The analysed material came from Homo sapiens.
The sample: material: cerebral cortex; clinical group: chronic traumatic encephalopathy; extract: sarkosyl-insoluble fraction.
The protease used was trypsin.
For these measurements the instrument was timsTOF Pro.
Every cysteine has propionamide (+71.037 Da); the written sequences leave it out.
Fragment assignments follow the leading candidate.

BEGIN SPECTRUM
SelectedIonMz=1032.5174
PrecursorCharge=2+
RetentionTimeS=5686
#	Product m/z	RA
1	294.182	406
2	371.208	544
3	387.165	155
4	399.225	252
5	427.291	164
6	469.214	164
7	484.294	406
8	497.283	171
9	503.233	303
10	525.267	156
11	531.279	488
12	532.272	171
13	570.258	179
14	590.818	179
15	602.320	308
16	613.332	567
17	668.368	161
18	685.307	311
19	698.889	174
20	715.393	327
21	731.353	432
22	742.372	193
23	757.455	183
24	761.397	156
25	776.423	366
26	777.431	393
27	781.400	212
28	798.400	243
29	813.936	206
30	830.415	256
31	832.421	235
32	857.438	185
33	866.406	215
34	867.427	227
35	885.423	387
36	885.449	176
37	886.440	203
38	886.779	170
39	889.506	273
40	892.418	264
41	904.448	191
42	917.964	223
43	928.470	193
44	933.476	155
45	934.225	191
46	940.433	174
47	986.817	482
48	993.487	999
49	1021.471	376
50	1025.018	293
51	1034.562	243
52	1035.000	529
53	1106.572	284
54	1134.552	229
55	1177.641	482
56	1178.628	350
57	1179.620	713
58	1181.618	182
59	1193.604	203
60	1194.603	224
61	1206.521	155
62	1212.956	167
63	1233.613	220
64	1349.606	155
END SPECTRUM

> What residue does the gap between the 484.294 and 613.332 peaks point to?
The gap is 129.038, which matches glutamate (E), residue mass 129.043.

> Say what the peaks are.
993.49 y9 | 613.33 b5 | 371.21 b3 | 531.28 y5 | 484.29 b4 | 715.39 y7 | 602.32 y6 | 1106.57 y10 | 830.42 y8 | 1194.60 y11 13C | 1193.60 y11 | 742.37 b6 | 940.43 b8-H2O | 1349.61 b11

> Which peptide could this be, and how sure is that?
AWLLEEESLYDLAASEPK, probability 0.99

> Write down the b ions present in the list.
b3, b4, b5, b6 and b11.

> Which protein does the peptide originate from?
PDZ domain-containing protein 4 (PDZD4, Q76G19), residues 432 to 449.

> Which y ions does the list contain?
y5, y6, y7, y8, y9, y10 and y11.

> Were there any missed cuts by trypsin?
No missed cleavages.